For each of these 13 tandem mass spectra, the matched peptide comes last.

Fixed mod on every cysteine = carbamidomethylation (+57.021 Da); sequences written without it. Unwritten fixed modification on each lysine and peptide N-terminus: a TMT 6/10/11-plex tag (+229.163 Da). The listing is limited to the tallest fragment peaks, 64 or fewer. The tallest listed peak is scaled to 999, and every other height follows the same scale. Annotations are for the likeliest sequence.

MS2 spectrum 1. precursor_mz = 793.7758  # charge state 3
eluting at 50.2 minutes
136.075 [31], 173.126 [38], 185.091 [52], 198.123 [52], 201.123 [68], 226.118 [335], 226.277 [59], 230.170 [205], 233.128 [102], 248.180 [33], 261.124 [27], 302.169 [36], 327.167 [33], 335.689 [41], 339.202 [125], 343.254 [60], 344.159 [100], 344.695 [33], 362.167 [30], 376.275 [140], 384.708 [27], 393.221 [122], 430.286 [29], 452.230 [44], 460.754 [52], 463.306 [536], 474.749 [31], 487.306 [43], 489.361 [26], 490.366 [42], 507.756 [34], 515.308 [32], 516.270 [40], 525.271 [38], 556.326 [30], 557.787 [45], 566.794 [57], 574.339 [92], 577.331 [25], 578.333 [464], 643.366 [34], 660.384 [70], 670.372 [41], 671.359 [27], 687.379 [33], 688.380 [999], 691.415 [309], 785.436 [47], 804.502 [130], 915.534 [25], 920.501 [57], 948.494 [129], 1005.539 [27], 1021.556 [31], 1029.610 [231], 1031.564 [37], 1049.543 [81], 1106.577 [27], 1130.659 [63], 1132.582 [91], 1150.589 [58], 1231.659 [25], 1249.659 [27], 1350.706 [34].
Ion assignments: 376.275 (y1), 463.306 (y2), 578.333 (y3), 691.415 (y4), 804.502 (y5), 1029.610 (y7), 515.308 (y7²⁺), 1130.659 (y8), 343.254 (b1), 430.286 (b2), 487.306 (b3), 574.339 (b4), 688.380 (b5), 785.436 (b6), 948.494 (b7), 1049.543 (b8), 1150.589 (b9), 1249.659 (b10), 1350.706 (b11), 915.534 (y6-NH3), 556.326 (b4-H2O), 670.372 (b5-H2O), 671.359 (b5-NH3), 1132.582 (b9-H2O), 1231.659 (b10-H2O), 660.384 (a5), 920.501 (a7), 173.126 (internal TV-CO), 198.123 (internal PQ-CO), 201.123 (internal TV), 226.118 (internal PQ), 233.128 (internal PY-CO), 261.124 (internal PY), 302.169 (internal TTV), 327.167 (internal TPQ), 339.202 (internal PQI), 344.159 (internal PYT-H2O), 362.167 (internal PYT), 136.075 (Imm-Y), 230.170 (tag ion)
Sequence: LSGSNPYTTVTPQIIN(deam)SK
ID confidence: 99%
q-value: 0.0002; Residues the ladder does not order: P12-Q13

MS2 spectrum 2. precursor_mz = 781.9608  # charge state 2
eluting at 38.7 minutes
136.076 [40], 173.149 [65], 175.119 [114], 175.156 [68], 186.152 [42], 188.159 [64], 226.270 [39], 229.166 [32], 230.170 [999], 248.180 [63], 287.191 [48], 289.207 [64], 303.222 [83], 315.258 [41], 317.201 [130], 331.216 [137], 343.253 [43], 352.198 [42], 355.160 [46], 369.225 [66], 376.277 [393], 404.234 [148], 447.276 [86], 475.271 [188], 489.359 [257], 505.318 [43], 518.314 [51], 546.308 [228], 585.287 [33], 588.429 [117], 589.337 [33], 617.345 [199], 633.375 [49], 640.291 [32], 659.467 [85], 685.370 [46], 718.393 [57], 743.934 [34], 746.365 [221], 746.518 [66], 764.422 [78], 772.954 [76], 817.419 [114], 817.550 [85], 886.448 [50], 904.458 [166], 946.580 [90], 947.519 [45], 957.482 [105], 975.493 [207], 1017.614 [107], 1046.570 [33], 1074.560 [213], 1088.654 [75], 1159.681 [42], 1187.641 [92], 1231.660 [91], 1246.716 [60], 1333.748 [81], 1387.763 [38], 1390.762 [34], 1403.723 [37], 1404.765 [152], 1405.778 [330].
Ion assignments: 376.277 (y1), 489.359 (y2), 588.429 (y3), 659.467 (y4), 946.580 (y7), 1017.614 (y8), 1088.654 (y9), 1159.681 (y10), 1246.716 (y11), 317.201 (b1), 404.234 (b2), 475.271 (b3), 546.308 (b4), 617.345 (b5), 817.419 (b7), 904.458 (b8), 975.493 (b9), 1074.560 (b10), 1187.641 (b11), 886.448 (b8-H2O), 957.482 (b9-H2O), 289.207 (a1), 447.276 (a3), 518.314 (a4), 1046.570 (a10), 772.954 (prec-H2O²⁺), 230.170 (tag ion)
Sequence: SSAAAEASAVLK
ID confidence: 99%
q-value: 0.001; Residues the ladder does not order: E6-A7

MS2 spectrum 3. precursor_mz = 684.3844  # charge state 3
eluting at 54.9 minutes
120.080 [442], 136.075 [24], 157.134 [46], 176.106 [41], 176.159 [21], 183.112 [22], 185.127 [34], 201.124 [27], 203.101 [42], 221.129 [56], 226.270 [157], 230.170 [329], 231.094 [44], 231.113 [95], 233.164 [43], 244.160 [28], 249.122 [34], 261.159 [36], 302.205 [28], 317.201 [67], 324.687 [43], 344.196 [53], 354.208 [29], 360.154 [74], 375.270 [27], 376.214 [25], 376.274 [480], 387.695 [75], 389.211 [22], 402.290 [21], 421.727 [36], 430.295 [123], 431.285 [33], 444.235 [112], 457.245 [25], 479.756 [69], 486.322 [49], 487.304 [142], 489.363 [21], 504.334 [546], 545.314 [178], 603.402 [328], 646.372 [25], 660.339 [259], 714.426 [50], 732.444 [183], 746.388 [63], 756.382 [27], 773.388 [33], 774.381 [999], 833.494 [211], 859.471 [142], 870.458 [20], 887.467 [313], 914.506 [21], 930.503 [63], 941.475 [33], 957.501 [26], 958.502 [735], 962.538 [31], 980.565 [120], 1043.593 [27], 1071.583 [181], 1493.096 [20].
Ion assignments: 376.274 (y1), 504.334 (y2), 603.402 (y3), 302.205 (y3²⁺), 732.444 (y4), 833.494 (y5), 980.565 (y6), 317.201 (b1), 545.314 (b3), 660.339 (b4), 774.381 (b5), 887.467 (b6), 958.502 (b7), 1071.583 (b8), 486.322 (y2-H2O), 487.304 (y2-NH3), 244.160 (y2-NH3²⁺), 859.471 (y13-NH3²⁺), 941.475 (b7-NH3), 402.290 (a2), 746.388 (a5), 930.503 (a7), 1043.593 (a8), 157.134 (internal IA-CO), 185.127 (internal IA), 221.129 (internal FT-CO), 231.113 (internal FT-H2O), 233.164 (internal IF-CO), 249.122 (internal FT), 261.159 (internal IF), 120.080 (Imm-F), 230.170 (tag ion)
Sequence: SIN(deam)DNIAIFTEVQK
ID confidence: 99%
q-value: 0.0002; Residues the ladder does not order: I2-N3

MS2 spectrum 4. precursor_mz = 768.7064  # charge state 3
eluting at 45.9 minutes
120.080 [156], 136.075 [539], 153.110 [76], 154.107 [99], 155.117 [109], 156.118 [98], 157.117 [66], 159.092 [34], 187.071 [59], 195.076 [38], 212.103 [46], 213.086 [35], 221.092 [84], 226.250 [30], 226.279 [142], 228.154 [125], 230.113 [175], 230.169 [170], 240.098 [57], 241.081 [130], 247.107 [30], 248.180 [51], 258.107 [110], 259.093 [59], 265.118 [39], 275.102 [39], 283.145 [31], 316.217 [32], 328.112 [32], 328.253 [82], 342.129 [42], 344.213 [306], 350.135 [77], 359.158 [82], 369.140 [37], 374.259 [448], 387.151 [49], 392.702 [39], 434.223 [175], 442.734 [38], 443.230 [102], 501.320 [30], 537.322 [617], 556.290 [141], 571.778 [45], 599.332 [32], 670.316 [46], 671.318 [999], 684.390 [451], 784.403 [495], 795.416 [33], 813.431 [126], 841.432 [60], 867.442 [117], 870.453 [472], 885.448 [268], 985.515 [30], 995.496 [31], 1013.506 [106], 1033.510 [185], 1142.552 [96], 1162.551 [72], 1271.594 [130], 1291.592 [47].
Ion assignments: 344.213 (b1), 556.290 (b3), 671.318 (b4), 784.403 (b5), 885.448 (b6), 1013.506 (b7), 1142.552 (b8), 1271.594 (b9), 867.442 (b6-H2O), 995.496 (b7-H2O), 316.217 (a1), 985.515 (a7), 328.112 (internal PDD), 359.158 (internal TQE), 369.140 (internal QEE-H2O), 387.151 (internal QEE), 120.080 (Imm-F), 136.075 (Imm-Y), 230.169 (tag ion)
Sequence: NPDDITQEECGEFYK via the M+1 peak
ID confidence: 90%
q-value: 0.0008; Residues the ladder does not order: P2-D3, C10-K15

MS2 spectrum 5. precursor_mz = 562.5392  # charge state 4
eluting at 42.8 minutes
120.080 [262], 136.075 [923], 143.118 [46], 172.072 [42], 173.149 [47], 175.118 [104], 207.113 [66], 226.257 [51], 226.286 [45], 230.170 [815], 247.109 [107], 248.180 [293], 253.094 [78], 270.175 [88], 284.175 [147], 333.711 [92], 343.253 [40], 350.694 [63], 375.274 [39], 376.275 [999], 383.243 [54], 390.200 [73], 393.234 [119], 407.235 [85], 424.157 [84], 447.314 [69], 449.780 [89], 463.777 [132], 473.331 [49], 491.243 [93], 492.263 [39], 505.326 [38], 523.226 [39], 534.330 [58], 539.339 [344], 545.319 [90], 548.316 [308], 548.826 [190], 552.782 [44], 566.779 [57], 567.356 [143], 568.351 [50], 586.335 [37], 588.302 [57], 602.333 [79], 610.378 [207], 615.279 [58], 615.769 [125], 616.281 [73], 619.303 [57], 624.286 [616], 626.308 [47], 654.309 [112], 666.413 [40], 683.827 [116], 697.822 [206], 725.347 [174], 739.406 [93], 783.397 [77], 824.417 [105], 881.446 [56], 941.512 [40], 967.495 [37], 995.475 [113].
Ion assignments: 376.275 (y1), 539.339 (y2), 270.175 (y2²⁺), 610.378 (y3), 739.406 (y4), 390.200 (b1), 491.243 (b2), 654.309 (b3), 725.347 (b4), 824.417 (b5), 881.446 (b6), 995.475 (b7), 566.779 (b8²⁺), 624.286 (b9²⁺), 697.822 (b10²⁺), 615.279 (b9-H2O²⁺), 615.769 (b9-NH3²⁺), 626.308 (a3), 172.072 (internal GN), 253.094 (internal HD), 424.157 (internal GNHD), 120.080 (Imm-F), 136.075 (Imm-Y), 230.170 (tag ion)
Sequence: CTYAVGNHDFIEAYK via the M+1 peak
ID confidence: 99%
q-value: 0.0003; Residues the ladder does not order: none

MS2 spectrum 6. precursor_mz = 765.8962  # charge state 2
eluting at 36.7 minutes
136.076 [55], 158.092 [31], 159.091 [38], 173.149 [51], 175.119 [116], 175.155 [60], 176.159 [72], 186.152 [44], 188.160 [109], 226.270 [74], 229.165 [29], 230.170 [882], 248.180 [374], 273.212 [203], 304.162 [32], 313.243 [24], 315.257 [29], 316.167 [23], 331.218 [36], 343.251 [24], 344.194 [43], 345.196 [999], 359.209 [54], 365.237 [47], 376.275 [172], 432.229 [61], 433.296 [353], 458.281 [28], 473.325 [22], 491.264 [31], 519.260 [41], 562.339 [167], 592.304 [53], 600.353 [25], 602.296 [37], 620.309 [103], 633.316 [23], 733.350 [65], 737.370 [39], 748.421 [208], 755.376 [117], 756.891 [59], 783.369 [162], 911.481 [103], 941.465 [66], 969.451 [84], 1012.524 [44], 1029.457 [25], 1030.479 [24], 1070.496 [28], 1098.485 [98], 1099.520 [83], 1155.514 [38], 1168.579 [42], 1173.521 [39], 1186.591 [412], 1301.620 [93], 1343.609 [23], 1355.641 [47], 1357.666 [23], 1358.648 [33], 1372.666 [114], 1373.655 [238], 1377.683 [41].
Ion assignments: 376.275 (y1), 433.296 (y2), 562.339 (y3), 748.421 (y4), 911.481 (y5), 1012.524 (y6), 1186.591 (y8), 345.196 (b1), 432.229 (b2), 519.260 (b3), 620.309 (b4), 783.369 (b5), 969.451 (b6), 1098.485 (b7), 1155.514 (b8), 1168.579 (y8-H2O), 602.296 (b4-H2O), 491.264 (a3), 755.376 (a5), 1070.496 (a7), 756.891 (prec-H2O²⁺), 136.076 (Imm-Y), 159.091 (Imm-W), 230.170 (tag ion)
Sequence: N(deam)SSTYWEGK
ID confidence: 99%
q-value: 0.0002; Residues the ladder does not order: none

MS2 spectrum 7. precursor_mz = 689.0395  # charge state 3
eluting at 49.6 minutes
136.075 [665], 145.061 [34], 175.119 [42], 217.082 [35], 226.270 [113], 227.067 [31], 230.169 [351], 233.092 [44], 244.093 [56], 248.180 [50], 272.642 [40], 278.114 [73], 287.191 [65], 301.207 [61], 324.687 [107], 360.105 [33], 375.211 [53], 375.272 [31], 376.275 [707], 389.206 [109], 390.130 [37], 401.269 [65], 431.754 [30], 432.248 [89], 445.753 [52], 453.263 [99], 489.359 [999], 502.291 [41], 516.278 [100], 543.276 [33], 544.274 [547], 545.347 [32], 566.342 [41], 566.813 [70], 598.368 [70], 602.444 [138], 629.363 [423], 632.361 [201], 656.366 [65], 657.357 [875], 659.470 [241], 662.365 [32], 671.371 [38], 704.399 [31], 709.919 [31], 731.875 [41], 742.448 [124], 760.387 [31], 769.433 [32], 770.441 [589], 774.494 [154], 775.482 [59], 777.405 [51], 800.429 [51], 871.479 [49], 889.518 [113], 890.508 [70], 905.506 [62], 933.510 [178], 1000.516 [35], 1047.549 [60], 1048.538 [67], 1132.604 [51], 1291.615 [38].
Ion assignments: 376.275 (y1), 489.359 (y2), 602.444 (y3), 659.470 (y4), 774.494 (y5), 889.518 (y6), 1132.604 (y8), 287.191 (b1), 544.274 (b3), 657.357 (b4), 770.441 (b5), 933.510 (b6), 1047.549 (b7), 1291.615 (b9), 516.278 (a3), 629.363 (a4), 742.448 (a5), 905.506 (a6), 244.093 (internal NE), 278.114 (internal YN), 360.105 (internal EDN(deam)), 136.075 (Imm-Y), 230.169 (tag ion)
Sequence: GPCIIYNEDN(deam)GIIK
ID confidence: 99%
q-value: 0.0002; Residues the ladder does not order: P2-C3

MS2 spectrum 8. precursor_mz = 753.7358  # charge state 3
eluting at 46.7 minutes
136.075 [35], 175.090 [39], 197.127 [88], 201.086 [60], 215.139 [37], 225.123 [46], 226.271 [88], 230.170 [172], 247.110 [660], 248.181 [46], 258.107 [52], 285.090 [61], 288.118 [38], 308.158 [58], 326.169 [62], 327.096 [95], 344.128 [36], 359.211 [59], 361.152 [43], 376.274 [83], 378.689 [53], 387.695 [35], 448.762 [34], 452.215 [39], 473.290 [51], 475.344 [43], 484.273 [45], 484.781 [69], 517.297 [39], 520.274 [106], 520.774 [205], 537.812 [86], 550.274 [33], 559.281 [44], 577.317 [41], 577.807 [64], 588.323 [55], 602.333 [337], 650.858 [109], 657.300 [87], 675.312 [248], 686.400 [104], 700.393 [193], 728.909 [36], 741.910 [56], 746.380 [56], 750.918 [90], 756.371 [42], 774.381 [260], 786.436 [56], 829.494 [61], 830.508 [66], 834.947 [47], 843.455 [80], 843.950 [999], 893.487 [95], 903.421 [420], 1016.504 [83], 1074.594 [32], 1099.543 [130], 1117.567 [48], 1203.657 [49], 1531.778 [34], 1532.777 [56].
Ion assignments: 247.110 (y2), 361.152 (y3), 359.211 (b1), 588.323 (b4), 473.290 (b5²⁺), 537.812 (b6²⁺), 1203.657 (b7), 602.333 (b7²⁺), 650.858 (b8²⁺), 700.393 (b9²⁺), 750.918 (b10²⁺), 786.436 (b11²⁺), 843.950 (b12²⁺), 893.487 (b13²⁺), 344.128 (y3-NH3), 741.910 (b10-H2O²⁺), 834.947 (b12-H2O²⁺), 197.127 (internal PV), 288.118 (internal TAD), 308.158 (internal EPV-H2O), 326.169 (internal EPV), 230.170 (tag ion)
Sequence: EAGTKEEPVTADVINPM
ID confidence: 99%
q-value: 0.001; Residues the ladder does not order: A2-T4, P16-M17

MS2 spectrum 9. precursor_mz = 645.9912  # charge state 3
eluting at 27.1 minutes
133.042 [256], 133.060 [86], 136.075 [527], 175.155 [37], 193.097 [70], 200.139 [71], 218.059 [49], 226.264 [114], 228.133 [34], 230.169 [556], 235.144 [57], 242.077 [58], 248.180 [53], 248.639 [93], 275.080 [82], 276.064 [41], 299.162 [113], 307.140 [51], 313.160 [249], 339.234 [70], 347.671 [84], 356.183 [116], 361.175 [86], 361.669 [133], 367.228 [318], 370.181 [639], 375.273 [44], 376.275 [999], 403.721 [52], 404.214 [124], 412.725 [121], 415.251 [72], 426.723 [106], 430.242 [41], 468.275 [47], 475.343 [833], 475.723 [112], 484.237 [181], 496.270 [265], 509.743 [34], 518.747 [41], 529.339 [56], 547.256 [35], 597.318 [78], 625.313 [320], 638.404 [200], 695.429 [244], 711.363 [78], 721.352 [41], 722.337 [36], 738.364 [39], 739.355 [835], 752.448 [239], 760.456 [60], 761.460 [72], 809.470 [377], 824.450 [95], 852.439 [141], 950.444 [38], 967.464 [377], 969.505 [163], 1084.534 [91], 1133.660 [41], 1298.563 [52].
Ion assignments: 376.275 (y1), 475.343 (y2), 638.404 (y3), 695.429 (y4), 752.448 (y5), 809.470 (y6), 969.505 (y7), 1084.534 (y8), 367.228 (b1), 496.270 (b2), 248.639 (b2²⁺), 625.313 (b3), 313.160 (b3²⁺), 739.355 (b4), 370.181 (b4²⁺), 852.439 (b5), 426.723 (b5²⁺), 967.464 (b6), 484.237 (b6²⁺), 1298.563 (b10), 721.352 (b4-H2O), 361.175 (b4-H2O²⁺), 361.669 (b4-NH3²⁺), 950.444 (b6-NH3), 475.723 (b6-NH3²⁺), 339.234 (a1), 468.275 (a2), 597.318 (a3), 711.363 (a4), 824.450 (a5), 200.139 (internal NI-CO), 218.059 (internal CG), 228.133 (internal NI), 275.080 (internal CGG), 276.064 (internal DC), 133.042 (Imm-C(cam)), 136.075 (Imm-Y), 230.169 (tag ion)
Sequence: HEQ(deam)NIDCGGGYVK
ID confidence: 95%
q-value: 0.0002; Residues the ladder does not order: none

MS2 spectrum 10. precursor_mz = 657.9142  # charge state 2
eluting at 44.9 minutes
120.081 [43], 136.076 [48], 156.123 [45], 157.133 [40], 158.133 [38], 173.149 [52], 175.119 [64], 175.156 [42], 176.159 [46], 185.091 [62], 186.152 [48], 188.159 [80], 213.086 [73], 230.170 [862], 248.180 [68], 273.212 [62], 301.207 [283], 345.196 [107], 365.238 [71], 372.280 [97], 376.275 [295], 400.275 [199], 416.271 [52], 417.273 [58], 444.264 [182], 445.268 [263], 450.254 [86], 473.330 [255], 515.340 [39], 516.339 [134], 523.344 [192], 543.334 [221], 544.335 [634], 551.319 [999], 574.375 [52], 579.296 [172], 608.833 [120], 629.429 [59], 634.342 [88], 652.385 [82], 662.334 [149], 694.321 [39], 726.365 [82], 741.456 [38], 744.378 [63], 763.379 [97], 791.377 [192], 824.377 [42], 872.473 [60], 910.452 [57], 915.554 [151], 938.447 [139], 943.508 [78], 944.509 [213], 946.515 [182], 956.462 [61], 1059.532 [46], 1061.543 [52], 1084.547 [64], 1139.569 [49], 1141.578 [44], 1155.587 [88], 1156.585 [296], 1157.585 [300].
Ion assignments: 376.275 (y1), 473.330 (y2), 574.375 (y3), 915.554 (y6), 301.207 (b1), 400.275 (b2), 741.456 (b5), 273.212 (a1), 372.280 (a2), 230.170 (tag ion)
Sequence: AVPMLTPK
ID confidence: 98%
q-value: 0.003; Residues the ladder does not order: P3-L5

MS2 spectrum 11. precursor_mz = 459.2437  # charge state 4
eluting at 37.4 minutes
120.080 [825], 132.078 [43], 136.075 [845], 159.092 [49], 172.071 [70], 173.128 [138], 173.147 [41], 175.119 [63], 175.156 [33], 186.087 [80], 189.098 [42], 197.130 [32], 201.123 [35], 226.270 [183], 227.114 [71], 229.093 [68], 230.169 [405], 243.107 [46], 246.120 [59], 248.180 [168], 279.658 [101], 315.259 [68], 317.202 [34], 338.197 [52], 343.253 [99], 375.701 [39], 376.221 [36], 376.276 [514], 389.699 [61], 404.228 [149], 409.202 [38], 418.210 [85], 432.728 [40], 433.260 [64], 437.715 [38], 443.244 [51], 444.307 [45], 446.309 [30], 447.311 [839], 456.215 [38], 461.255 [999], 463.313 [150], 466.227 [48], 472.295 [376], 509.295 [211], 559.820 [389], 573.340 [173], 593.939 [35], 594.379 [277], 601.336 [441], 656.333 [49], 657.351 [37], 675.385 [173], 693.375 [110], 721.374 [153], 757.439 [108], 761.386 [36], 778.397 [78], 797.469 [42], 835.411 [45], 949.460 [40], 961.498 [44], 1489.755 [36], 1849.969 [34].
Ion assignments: 376.276 (y1), 447.311 (y2), 594.379 (y3), 757.439 (y4), 317.202 (b1), 404.228 (b2), 461.255 (b3), 721.374 (b5), 778.397 (b6), 835.411 (b7), 949.460 (b9), 443.244 (b3-H2O), 433.260 (a3), 693.375 (a5), 172.071 (internal GGG), 186.087 (internal GQ), 229.093 (internal GGGG), 243.107 (internal GGQ), 120.080 (Imm-F), 136.075 (Imm-Y), 230.169 (tag ion)
Sequence: SSGPYGGGGQYFAK
ID confidence: 99%
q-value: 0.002; Residues the ladder does not order: P4-Y5

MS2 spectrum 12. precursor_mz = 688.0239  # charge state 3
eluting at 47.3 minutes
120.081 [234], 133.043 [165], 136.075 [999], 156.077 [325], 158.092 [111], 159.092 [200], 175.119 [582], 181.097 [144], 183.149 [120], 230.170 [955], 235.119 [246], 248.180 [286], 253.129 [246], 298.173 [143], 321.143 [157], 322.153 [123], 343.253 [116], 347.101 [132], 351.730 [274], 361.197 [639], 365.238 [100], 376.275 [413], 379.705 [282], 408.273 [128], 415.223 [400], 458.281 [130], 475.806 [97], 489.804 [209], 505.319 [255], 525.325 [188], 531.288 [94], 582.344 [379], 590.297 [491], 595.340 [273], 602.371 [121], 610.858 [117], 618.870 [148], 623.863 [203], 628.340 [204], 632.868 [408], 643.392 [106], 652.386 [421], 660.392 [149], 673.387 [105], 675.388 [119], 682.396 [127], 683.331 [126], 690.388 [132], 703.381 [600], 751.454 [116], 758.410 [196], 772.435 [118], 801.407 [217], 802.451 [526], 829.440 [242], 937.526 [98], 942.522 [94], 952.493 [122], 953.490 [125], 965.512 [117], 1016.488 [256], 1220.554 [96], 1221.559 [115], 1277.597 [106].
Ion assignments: 376.275 (y1), 505.319 (y2), 652.386 (y3), 751.454 (y4), 937.526 (y6), 801.407 (y11²⁺), 590.297 (b4), 703.381 (b5), 802.451 (b6), 965.512 (b7), 675.388 (a5), 347.101 (internal CGQ(deam)), 120.081 (Imm-F), 133.043 (Imm-C(cam)), 136.075 (Imm-Y), 230.170 (tag ion)
Sequence: SSGEIVYCGQ(deam)VFEK
ID confidence: 95%
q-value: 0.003; Residues the ladder does not order: S1-G3, G9-Q10

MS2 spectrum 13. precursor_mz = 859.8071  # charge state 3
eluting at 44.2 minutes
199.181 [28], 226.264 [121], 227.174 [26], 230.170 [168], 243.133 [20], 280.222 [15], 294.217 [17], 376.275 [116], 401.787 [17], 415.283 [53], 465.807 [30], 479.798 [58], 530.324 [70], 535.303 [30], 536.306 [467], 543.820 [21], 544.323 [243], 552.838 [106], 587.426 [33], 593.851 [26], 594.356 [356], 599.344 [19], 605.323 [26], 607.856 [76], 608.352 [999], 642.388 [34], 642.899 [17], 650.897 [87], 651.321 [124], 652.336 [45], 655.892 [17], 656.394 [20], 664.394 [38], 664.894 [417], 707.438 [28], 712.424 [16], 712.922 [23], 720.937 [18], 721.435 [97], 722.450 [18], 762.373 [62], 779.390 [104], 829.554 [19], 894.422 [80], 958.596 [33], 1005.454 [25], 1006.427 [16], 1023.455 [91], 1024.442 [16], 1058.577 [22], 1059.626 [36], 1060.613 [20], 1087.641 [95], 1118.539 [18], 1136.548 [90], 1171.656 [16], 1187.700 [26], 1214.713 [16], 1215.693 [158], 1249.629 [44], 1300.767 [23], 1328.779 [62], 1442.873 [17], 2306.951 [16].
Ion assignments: 376.275 (y1), 536.306 (y2), 779.390 (y4), 894.422 (y5), 1023.455 (y6), 1136.548 (y7), 1249.629 (y8), 587.426 (b1), 294.217 (b1²⁺), 829.554 (b3), 415.283 (b3²⁺), 958.596 (b4), 479.798 (b4²⁺), 1087.641 (b5), 544.323 (b5²⁺), 1215.693 (b6), 608.352 (b6²⁺), 1328.779 (b7), 664.894 (b7²⁺), 721.435 (b8²⁺), 762.373 (y4-NH3), 1005.454 (y6-H2O), 1006.427 (y6-NH3), 1118.539 (y7-H2O), 599.344 (b6-H2O²⁺), 655.892 (b7-H2O²⁺), 712.424 (b8-H2O²⁺), 712.922 (b8-NH3²⁺), 1187.700 (a6), 199.181 (internal II-CO), 227.174 (internal II), 243.133 (internal LE), 230.170 (tag ion), 656.394 (b7-H2O²⁺ M+1)
Sequence: KLEEEQIILEDQN(deam)CK
ID confidence: 99%
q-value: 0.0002; Residues the ladder does not order: L2-E3, Q12-N13

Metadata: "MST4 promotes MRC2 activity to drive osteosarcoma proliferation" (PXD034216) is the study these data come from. The sample analysed here came from Homo sapiens. Cell pellets lysed in SDT buffer, FASP trypsin digestion, TMT 6-plex labelling, high-pH reverse-phase fractionation, nanoLC C18 separation, Orbitrap data-dependent top10 HCD acquisition in positive mode. Experimental condition: strain: SaOS-2; material: osteosarcoma cells; tmt mix: MST4 overexpression and empty vector control, three replicates each. Protease used: trypsin. Setup: Orbitrap Fusion, HCD.